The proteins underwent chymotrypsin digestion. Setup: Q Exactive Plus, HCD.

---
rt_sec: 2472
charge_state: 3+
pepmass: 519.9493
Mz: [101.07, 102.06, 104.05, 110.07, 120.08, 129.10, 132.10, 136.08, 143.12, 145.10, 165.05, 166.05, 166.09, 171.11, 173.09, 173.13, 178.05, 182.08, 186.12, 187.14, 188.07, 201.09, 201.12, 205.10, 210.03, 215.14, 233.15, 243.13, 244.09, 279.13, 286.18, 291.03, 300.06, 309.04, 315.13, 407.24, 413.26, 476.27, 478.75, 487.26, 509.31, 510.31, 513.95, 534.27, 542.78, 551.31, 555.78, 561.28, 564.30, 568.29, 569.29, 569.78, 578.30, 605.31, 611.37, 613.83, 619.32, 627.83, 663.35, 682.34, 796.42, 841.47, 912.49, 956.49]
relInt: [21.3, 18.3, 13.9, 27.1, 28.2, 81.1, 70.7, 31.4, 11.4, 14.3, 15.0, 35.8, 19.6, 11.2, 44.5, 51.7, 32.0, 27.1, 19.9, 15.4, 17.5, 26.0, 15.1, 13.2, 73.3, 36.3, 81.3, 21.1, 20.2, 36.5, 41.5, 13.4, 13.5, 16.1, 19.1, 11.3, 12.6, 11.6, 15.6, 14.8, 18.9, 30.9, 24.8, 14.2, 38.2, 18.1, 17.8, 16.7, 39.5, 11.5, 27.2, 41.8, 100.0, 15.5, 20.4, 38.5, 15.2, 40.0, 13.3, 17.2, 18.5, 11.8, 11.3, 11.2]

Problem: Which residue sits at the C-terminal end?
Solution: The residue is leucine or isoleucine (L/I).

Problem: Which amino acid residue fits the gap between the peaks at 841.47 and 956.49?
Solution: The two peaks differ by 115.02; this matches aspartate (D), residue mass 115.03.

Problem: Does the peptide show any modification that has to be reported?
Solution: No reportable modification.

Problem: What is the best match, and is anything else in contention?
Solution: SRKQQNVDQAVATL
Estimated confidence: 99%

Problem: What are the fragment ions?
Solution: 132.10 -> y1; 233.15 -> y2; 841.47 -> b7; 956.49 -> b8; 478.75 -> b8 2+; 542.78 -> b9 2+; 578.30 -> b10 2+; 627.83 -> b11 2+; 663.35 -> b12 2+; 215.14 -> y2-H2O; 286.18 -> y3-H2O; 534.27 -> b9-NH3 2+; 569.29 -> b10-H2O 2+; 569.78 -> b10-NH3 2+; 619.32 -> b11-NH3 2+; 513.95 -> parent-H2O 3+; 315.13 -> internal-DQA; 413.26 -> internal-RKQ; 101.07 -> imm Q

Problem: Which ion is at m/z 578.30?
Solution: The peak at m/z 578.30 belongs to b10 2+, i.e. the first 10 residues (SRKQQNVDQA), charge 2+.

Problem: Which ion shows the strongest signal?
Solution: Identity of m/z 578.30: b10 2+ - the first 10 residues (SRKQQNVDQA), charge 2+.

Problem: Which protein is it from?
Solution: Dehydrogenase/reductase SDR family member 4-like 2 (DHRS4L2, Q6PKH6), residues 63 to 76; it is shared, with other genes numbering 1.